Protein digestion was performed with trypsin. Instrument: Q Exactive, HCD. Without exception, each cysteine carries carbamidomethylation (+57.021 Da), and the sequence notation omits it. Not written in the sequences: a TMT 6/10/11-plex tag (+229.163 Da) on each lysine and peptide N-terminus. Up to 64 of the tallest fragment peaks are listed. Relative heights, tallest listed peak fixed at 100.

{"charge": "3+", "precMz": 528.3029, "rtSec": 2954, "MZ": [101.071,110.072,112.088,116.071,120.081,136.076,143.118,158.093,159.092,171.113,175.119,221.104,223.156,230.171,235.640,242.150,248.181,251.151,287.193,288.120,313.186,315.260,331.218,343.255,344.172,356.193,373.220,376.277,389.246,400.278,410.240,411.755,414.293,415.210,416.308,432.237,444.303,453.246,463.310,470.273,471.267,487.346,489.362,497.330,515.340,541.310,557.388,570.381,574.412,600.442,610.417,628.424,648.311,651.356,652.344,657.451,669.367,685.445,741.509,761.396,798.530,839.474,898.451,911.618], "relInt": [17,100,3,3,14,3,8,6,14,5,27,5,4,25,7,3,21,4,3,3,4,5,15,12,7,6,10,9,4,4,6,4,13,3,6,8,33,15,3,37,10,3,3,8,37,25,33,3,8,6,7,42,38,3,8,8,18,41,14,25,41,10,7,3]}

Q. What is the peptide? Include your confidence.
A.
  TILQHLSEAWR, 0.99

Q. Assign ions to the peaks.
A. 101.071 imm Q; 110.072 imm H; 112.088 imm R-NH3; 158.093 y1-NH3; 159.092 imm W; 175.119 y1; 223.156 int. HL-CO; 230.171 tag ion; 242.150 int. LQ; 251.151 int. HL; 288.120 int. SEA; 331.218 b1; 344.172 y2-NH3; 411.755 b5++; 415.210 y3-NH3; 416.308 a2; 432.237 y3; 444.303 b2; 557.388 b3; 648.311 y5; 657.451 a4; 685.445 b4; 761.396 y6; 898.451 y7
Looks chimeric with: LATLLGLQAPPTR [z=3] - 373.220 y3; 414.293 b2; 470.273 y4; 515.340 b3; 541.310 y5; 628.424 b4; 669.367 y6; 741.509 b5; 798.530 b6; 839.474 y8; 911.618 b7